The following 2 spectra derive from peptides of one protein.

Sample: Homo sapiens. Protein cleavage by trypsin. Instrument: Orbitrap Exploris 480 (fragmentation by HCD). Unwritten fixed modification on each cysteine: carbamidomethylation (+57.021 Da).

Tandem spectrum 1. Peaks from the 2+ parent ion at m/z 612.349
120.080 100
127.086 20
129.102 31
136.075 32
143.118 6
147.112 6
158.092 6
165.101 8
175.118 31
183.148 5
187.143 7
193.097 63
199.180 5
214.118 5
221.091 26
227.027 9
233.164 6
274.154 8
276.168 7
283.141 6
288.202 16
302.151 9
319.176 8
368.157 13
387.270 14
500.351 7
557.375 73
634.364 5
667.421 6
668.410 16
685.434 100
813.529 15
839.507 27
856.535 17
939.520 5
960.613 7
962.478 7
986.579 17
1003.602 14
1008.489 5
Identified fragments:
- 120.080: F immonium
- 685.434: y6
- 557.375: y5
- 193.097: a2
- 136.075: Y immonium
- 175.118: y1
- 839.507: y7-NH3
- 221.091: b2
- 986.579: y8-NH3
- 856.535: y7
- 288.202: y2
- 668.410: y6-NH3
- 387.270: y3
- 1003.602: y8
- 368.157: b3
- 319.176: internal-FK[+43.0058]
- 500.351: y4
- 158.092: y1-NH3
Top hit: GYFK[+43.0058]QGLVIR 90%

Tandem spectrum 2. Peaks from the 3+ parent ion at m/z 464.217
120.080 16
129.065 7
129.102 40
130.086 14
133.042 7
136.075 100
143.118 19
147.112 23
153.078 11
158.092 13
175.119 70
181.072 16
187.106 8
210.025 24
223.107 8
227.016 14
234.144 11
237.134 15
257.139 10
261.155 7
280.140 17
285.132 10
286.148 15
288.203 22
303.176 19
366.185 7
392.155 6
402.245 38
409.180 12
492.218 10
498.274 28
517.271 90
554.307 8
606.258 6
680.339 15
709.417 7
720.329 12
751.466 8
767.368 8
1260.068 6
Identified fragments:
- 136.075: Y immonium
- 517.271: y4
- 175.119: y1
- 402.245: y3
- 303.176: y2
- 280.140: b2
- 181.072: b1
- 680.339: y5
- 286.148: y2-NH3
- 158.092: y1-NH3
- 409.180: b3
- 153.078: a1
- 492.218: b4-H2O
- 767.368: y6
- 606.258: b5-H2O
Top hit: [+43.0058]-HVETNSYDVQR 90%

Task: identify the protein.
Villin-1 (VIL1, P09327).

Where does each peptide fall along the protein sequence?
GYFKQGLVIR (109-118), HVETNSYDVQR (128-138).

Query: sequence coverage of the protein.
21/827 residues (3%).